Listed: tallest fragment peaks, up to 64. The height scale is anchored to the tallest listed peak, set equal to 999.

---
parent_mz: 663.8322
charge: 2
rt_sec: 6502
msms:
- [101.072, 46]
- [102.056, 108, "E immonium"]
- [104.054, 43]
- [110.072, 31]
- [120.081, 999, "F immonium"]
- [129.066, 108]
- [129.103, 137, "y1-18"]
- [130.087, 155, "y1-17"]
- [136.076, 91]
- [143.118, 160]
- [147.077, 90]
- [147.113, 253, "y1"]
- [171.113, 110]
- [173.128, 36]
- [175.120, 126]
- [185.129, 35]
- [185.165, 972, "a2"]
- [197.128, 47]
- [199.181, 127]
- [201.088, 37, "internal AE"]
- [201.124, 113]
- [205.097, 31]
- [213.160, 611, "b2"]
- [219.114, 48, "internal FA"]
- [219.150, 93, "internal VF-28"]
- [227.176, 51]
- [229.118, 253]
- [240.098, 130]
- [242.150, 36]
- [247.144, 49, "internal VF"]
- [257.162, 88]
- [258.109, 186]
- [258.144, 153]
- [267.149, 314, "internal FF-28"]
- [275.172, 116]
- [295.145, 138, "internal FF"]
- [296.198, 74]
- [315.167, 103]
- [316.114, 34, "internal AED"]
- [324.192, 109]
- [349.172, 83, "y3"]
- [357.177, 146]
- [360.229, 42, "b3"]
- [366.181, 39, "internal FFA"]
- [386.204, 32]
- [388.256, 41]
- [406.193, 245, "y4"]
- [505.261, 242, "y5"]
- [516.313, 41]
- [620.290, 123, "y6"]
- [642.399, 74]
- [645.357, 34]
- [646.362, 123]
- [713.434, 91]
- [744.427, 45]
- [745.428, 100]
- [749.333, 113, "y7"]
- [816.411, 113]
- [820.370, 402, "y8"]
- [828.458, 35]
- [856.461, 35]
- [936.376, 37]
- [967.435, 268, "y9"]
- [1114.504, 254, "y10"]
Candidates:
  LVFFAEDVGSN(+0.98)K (0.98)
Matched intensity: 63%
Neutral mass: 1325.650 Da
Stretches of unproven order: L1-V2, S10-N11

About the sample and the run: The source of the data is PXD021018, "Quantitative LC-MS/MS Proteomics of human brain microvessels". The sample was taken from Homo sapiens. Digest: trypsin. Instrument: Q Exactive HF, HCD.